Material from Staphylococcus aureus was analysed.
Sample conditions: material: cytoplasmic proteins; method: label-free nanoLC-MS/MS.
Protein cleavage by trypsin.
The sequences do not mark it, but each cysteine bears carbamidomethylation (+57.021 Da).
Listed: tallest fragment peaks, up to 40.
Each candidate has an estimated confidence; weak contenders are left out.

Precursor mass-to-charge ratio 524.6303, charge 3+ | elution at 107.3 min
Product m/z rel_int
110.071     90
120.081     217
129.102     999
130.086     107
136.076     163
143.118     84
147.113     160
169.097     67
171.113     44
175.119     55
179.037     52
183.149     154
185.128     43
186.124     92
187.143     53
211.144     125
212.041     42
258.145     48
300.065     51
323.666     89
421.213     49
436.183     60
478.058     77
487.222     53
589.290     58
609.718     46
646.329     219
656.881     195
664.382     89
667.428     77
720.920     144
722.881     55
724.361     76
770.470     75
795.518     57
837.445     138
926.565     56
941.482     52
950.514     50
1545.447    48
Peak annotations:
147.113  y1 +K
436.183  y3 +CE
646.329  y5 +PI
323.666  y5 2+
656.881  y11 2+
720.920  y12 2+ +K
926.565  b8
129.102  y1-H2O
130.086  y1-NH3
258.145  y2-H2O
Interpretation: MKVRPSVKPICEK
Posterior probability: 90%
Alternative assignments: n/a
Mods: only the fixed ones
Matched intensity: 47%
Bond coverage: 5 of 12
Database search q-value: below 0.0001
Protein's organism: Staphylococcus aureus
Order taken from the database: V3-K8, P9-I10, C11-E12